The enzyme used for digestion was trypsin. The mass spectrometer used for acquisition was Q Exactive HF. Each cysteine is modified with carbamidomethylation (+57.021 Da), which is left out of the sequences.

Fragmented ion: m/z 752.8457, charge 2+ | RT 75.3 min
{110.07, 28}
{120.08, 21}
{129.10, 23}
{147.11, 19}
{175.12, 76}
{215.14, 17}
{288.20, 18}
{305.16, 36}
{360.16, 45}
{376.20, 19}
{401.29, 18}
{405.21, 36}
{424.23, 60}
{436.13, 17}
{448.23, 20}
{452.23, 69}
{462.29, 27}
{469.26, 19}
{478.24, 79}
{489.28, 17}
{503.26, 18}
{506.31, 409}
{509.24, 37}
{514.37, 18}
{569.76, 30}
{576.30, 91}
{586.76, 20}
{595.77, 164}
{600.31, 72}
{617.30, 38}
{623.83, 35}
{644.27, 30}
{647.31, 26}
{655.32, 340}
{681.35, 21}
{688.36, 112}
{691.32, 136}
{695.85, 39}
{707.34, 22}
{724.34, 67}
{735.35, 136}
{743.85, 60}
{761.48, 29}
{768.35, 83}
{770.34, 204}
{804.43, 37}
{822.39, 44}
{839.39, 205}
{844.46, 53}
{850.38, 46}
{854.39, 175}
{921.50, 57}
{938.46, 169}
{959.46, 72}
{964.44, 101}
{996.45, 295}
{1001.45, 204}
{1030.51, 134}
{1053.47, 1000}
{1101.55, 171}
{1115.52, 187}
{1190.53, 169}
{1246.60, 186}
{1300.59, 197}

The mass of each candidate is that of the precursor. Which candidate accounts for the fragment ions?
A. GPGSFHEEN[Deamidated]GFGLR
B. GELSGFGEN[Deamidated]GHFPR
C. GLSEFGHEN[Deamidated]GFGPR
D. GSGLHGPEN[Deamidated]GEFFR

GSGLHGPEN[Deamidated]GEFFR, option D. The matched b and y ions number 3 for A, 2 for B, 2 for C and 13 for D.

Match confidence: secure, 99%
Peak annotations:
110.07  immonium H
120.08  immonium F
175.12  y1
305.16  y2-NH3
424.23  a5
452.23  b5
469.26  y3
509.24  b6
586.76  y10-H2O 2+
595.77  y10 2+
655.32  y5
724.34  y13 2+
735.35  b8
743.85  precursor-H2O 2+
770.34  y6
850.38  b9
996.45  y8
1053.47  y9
1190.53  y10